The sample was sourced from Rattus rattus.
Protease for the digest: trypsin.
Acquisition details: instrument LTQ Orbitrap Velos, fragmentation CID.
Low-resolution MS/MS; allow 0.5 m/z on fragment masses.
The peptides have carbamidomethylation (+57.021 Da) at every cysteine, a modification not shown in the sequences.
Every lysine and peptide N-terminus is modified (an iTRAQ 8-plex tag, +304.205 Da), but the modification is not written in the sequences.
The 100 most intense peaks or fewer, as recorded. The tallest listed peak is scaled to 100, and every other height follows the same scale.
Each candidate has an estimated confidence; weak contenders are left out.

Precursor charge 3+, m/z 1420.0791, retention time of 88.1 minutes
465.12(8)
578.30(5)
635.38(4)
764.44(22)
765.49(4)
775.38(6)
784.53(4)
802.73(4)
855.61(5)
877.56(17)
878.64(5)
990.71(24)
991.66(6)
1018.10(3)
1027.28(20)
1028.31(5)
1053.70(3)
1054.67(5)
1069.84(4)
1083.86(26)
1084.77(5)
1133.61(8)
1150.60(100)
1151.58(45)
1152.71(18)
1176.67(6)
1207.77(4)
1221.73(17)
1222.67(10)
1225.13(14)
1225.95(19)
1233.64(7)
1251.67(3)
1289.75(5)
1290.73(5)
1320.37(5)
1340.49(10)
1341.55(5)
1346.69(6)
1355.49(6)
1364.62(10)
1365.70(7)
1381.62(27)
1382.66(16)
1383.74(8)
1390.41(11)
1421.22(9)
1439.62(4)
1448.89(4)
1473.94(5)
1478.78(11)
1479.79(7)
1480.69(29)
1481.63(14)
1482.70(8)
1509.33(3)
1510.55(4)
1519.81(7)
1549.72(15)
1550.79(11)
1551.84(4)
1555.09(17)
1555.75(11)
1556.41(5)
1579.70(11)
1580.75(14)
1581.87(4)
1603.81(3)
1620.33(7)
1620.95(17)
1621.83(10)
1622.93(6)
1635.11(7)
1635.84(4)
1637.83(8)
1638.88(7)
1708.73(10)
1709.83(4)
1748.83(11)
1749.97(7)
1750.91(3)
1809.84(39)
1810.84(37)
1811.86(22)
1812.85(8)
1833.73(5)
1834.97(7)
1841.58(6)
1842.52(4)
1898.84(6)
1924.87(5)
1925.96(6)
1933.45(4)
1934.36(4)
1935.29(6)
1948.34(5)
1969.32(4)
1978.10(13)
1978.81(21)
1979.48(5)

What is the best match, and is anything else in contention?
CLGELICTLNAAKLPADTEVVCAPPTAYIDFAR
Posterior probability: 0.99

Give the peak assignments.
b1 (465.12); b2 (578.30); b3 (635.38); b4 (764.44); b4 M+1 (765.49); y6 (784.53); b5 (877.56); b5 M+1 (878.64); b6 (990.71); b6 M+1 (991.66); b13++ (1027.28); b14++ (1083.86); y10-NH3 (1133.61); y10 or b7 (1150.60); y11 (1221.73); y11 M+1 (1222.67); b17++ (1225.13); b8-H2O (1233.64); b8 (1251.67); b19++ (1340.49); y12-NH3 or b9 (1364.62); y12 (1381.62); y12 M+1 (1382.66); b10 (1478.78); b10 M+1 (1479.79); y13 (1480.69); y13 M+1 (1481.63); b11 (1549.72); b11 M+1 (1550.79); y26++ or b23++ (1555.09); y14 (1579.70); b12 (1620.95); b12 M+1 (1621.83); y15 (1708.73); y15 M+1 (1709.83); y16 (1809.84); y16 M+1 (1810.84); y17 (1924.87); y17 M+1 (1925.96); b30++ (1933.45)

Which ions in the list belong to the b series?
b1, b2, b3, b4, b5, b6, b8, b10, b11, b12, b13, b14, b17, b19 and b30.